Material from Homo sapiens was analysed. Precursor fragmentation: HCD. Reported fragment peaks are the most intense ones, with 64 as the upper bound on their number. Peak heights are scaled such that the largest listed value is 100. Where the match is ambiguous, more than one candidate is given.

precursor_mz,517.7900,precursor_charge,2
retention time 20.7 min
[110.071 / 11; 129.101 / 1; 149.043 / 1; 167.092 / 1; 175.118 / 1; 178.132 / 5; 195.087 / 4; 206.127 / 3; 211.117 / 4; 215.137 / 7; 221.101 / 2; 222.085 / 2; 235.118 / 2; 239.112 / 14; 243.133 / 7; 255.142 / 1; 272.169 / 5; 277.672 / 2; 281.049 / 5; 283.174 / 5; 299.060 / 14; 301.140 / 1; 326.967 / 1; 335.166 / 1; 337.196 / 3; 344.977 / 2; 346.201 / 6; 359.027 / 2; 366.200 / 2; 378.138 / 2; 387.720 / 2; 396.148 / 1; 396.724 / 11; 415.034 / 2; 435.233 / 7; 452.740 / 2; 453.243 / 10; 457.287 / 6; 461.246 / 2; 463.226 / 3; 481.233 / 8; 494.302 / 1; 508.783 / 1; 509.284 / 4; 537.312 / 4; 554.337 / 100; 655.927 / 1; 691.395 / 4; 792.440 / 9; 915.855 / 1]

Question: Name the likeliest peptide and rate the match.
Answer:
1) LETHPGKPR - 0.90

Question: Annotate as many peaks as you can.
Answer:
* 110.071 = imm H
* 175.118 = y1
* 211.117 = internal TH-28
* 215.137 = a2
* 221.101 = internal TH-18
* 235.118 = internal HP
* 239.112 = internal TH
* 243.133 = b2
* 255.142 = y2-17
* 272.169 = y2
* 277.672 = y5(2+)
* 283.174 = internal PGK
* 346.201 = y6(2+)
* 387.720 = y7-18(2+)
* 396.724 = y7(2+)
* 453.243 = a4
* 457.287 = y4
* 461.246 = y8(2+)
* 463.226 = b4-18
* 481.233 = b4
* 508.783 = prec-18(2+)
* 537.312 = y5-17
* 554.337 = y5
* 691.395 = y6
* 792.440 = y7

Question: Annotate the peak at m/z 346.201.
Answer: The ion y6(2+) accounts for m/z 346.201: the last 6 residues (HPGKPR), charge 2+.